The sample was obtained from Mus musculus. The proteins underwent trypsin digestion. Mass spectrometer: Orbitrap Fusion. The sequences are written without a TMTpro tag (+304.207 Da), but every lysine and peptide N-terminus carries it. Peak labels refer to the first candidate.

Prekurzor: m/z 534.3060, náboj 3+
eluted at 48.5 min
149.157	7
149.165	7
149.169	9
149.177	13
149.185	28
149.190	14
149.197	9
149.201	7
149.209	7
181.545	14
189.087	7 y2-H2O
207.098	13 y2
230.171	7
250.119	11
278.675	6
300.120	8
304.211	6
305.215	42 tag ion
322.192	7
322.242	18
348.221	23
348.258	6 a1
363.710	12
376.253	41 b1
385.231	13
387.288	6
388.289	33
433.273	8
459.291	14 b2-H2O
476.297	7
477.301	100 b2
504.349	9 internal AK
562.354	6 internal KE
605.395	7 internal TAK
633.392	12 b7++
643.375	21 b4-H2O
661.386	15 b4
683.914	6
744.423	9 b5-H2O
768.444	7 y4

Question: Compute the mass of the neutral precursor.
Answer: From (m/z − 1.00728) × 3 we get 1599.896 Da.

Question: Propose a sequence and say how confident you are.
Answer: ATPSTAKETS - 99%

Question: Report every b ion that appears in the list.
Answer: b1, b2, b4 and b7.

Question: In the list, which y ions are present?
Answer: y2 and y4.